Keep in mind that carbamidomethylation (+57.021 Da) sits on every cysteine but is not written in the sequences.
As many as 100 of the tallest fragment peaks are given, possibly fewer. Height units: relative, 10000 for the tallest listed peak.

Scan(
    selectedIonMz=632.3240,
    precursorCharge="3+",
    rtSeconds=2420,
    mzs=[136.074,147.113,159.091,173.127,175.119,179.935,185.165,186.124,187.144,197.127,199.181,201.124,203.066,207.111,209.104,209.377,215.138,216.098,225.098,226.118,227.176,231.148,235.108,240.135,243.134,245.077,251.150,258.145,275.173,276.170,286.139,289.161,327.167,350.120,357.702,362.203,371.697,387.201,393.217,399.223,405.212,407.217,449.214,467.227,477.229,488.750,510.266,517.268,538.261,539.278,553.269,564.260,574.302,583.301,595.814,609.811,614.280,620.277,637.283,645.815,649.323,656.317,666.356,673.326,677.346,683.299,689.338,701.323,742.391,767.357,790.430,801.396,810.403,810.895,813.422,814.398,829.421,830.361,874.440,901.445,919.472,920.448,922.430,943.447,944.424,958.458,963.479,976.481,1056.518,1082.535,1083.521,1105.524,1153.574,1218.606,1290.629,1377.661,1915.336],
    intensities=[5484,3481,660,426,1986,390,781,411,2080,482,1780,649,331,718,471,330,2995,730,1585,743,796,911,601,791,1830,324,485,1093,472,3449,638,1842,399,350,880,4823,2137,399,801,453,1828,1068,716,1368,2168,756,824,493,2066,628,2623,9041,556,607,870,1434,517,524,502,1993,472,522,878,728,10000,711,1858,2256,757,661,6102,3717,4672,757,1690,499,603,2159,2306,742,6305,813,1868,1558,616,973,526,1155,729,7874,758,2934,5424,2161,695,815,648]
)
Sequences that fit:
  FKEISHAYEILSDSQK: very strong, 99%
Mods: none
Molecular formula: C85H131N21O28
Theoretical neutral mass: 1893.9472 Da
Mass error: +1.5 ppm
Share of listed intensity explained: 74%
Backbone bonds with an ion: 15 of 15
Source protein: Mitochondrial protein import protein MAS5 (SMACR_00364, A0A8S8ZR98)
Residues: 48-63
Organism: Sordaria macrospora
Neutral mass: 1893.950 Da
Residues whose order the peaks leave open: none
Assigned peaks:
147.113 y1
275.173 y2
362.203 y3
477.229 y4
564.260 y5
677.346 y6
790.430 y7
919.472 y8
1082.535 y9
1153.574 y10
1290.629 y11
645.815 y11++
1377.661 y12
689.338 y12++
810.403 y14++
874.440 y15++
583.301 y15+++
276.170 b2
405.212 b3
742.391 b6
371.697 b6++
813.422 b7
407.217 b7++
976.481 b8
488.750 b8++
1105.524 b9
553.269 b9++
1218.606 b10
609.811 b10++
666.356 b11++
810.895 b14++
258.145 y2-NH3
801.396 y14-H2O++
387.201 b3-H2O
173.127 IS-CO internal
199.181 IL-CO internal
201.124 IS internal
203.066 SD internal
207.111 AY-CO internal
209.104 HA internal
215.138 EI-CO internal
216.098 SQ internal
225.098 SH internal
227.176 IL internal
235.108 AY internal
243.134 EI internal
467.227 EISH internal
136.074 immonium Y

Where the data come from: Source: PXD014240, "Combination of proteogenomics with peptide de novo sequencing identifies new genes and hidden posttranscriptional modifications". The sample analysed here came from Sordaria macrospora. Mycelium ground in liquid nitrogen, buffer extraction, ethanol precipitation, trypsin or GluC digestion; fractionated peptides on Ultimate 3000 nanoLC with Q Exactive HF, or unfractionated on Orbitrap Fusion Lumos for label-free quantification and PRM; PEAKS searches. The sample: strain: R19027 (wild type); genotype: wild type; genome: PRJNA391581; material: mycelium; time: 7 days; medium: BMM liquid medium; method: trypsin digestion, pH 8. The digestion used trypsin.